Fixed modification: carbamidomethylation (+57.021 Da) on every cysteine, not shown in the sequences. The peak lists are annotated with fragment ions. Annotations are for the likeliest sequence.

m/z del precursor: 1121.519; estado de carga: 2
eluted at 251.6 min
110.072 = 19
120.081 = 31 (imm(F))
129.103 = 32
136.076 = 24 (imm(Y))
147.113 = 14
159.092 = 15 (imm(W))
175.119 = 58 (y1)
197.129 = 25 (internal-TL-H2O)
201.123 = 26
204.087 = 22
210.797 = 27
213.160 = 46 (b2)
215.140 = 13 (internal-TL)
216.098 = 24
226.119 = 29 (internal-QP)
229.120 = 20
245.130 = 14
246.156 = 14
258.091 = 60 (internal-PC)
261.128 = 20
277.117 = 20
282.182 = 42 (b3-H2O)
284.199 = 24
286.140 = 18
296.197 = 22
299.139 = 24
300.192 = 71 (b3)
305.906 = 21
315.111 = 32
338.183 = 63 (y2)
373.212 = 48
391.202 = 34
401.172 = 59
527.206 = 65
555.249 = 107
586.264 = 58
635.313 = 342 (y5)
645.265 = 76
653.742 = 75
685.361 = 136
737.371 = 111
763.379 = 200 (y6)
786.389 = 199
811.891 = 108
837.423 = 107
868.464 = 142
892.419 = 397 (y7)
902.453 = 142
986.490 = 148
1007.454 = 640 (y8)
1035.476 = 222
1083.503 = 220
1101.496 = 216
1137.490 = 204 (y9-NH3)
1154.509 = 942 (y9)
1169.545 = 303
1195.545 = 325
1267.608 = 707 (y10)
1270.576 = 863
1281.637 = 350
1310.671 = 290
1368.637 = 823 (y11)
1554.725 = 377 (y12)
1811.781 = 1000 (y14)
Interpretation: LVSMPCWTLFDEQPAEYR
Match probability: 0.99
Mods: only the fixed ones
Matched intensity: 56%
Backbone bonds with an ion: 13 of 17
Observed mass: 2241.023 Da
Stretches of unproven order: L1-V2, P5-C6, P14-E16

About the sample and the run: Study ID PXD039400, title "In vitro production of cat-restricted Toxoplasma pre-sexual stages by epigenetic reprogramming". Species in the dataset: Homo sapiens and Toxoplasma gondii RH. Sample details: strain: RH AP2XII-1 mAID / AP2XI-2 mAID; material: infected human foreskin fibroblast cells; genotype: AP2XII-1 and AP2XI-2 conditional double knockdown (auxin-inducible degron); treatment: indole-3-acetic acid (AP2 depletion); time: 48 h; medium: DMEM with 10% fetal bovine serum. Protease for the digest: trypsin. These spectra were measured on Q Exactive HF.